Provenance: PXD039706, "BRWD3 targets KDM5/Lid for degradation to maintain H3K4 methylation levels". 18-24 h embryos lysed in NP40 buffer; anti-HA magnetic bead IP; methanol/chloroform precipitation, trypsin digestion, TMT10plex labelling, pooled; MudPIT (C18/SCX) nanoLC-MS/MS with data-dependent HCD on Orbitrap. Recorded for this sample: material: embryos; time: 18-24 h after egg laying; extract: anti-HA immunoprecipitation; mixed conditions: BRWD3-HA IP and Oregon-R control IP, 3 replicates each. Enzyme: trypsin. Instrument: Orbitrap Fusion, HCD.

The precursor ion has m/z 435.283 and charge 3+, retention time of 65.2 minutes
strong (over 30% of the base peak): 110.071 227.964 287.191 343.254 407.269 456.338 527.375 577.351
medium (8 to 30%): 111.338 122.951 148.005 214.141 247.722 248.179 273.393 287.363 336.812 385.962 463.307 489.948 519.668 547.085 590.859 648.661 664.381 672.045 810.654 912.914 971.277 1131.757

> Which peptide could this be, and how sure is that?
[TMT6plex]-LLALSNSK[TMT6plex]
ID confidence: 99%

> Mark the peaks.
- b1, 343.254
- b2, 456.338
- y2, 463.307
- b3, 527.375
- y3, 577.351
- y4, 664.381

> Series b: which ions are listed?
b1, b2 and b3.

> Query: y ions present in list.
y2, y3 and y4.

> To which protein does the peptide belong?
Heat shock protein 83 (Gp93, Q9VAY2), residues 116 to 123; it is shared, with other genes numbering 1.